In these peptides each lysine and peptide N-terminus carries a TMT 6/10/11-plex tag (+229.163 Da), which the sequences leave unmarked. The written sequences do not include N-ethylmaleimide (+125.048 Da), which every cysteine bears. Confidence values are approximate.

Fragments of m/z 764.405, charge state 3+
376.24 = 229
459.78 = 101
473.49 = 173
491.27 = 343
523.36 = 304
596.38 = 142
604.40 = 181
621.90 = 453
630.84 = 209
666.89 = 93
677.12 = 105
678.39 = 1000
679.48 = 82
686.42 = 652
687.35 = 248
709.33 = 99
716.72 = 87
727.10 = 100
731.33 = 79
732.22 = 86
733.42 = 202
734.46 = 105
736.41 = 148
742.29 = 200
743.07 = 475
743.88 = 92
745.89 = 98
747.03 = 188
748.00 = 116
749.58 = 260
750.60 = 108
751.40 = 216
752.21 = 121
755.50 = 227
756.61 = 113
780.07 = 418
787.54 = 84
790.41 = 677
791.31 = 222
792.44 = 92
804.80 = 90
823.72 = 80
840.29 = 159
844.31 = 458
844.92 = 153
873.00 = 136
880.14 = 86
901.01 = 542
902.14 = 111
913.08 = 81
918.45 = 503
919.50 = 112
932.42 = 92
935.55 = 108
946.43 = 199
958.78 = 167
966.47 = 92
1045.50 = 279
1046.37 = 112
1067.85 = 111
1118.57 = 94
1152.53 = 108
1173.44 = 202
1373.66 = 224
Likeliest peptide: QAEMEGAVQSIQGELS(+27.99)K (probable)
PTMs: formylation on S16
Elemental formula: C91[13C]8H165N23[15N]2O34S
Explained intensity: 56%
Bond coverage: 12 of 16
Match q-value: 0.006
Source protein: Caveolae-associated protein 1 (Cavin1, O54724)
Species: Mus musculus
Fragment matches: 678.39 b11-H2O^2, 790.41 y5, 901.01 b15^2, 918.45 y6, 844.31 b14^2, 621.90 b10-H2O^2, 780.07 b13^2, 491.27 y2, 523.36 b8^2, 1045.50 b8, 376.24 y1, 1373.66 b11, 791.31 y5 isotope, 751.40 b12^2, 630.84 b10^2, 733.42 y4, 946.43 b7, 604.40 y3, 1046.37 b8 isotope, 919.50 y6 isotope, 734.46 y4 isotope, 459.78 y6^2, 709.33 y11^2, 1118.57 y8, 932.42 y15^2

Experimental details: This sample is of Mus musculus origin. Peptides were generated by digestion with trypsin. Spectra from LTQ Orbitrap Velos, fragmentation method CID. Fragment tolerance: 0.5 m/z.